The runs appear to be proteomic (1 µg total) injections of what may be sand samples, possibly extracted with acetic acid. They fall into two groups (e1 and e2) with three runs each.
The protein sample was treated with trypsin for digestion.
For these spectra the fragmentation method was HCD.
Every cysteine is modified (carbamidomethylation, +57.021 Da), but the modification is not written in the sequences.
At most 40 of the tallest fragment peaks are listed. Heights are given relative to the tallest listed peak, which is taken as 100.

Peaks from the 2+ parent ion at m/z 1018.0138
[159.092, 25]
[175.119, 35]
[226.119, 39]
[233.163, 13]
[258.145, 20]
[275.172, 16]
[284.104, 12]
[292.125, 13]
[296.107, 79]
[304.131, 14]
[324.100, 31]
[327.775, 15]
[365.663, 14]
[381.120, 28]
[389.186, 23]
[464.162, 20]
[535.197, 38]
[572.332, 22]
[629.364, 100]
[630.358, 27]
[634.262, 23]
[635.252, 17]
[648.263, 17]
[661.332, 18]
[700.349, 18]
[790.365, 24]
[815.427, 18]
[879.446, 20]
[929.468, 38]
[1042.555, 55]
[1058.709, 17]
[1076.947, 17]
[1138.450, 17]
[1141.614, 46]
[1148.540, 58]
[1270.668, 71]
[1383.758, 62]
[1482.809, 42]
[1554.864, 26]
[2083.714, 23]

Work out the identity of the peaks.
y2 +QK = 275.172, y5 +PSI = 572.332, y6 +G = 629.364, y8 +AD = 815.427, y9 +N = 929.468, y10 +L = 1042.555, y11 +V = 1141.614, y12 +E = 1270.668, y13 +L = 1383.758, y14 +V = 1482.809, b2 +CY = 324.100, b3 +G = 381.120, y2-17 = 258.145, b4-18 = 464.162, b5-18 = 535.197, b6-18 = 634.262, a2 = 296.107

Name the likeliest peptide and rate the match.
CYGTAVLEVLNADGPSIQK (prob. 0.99)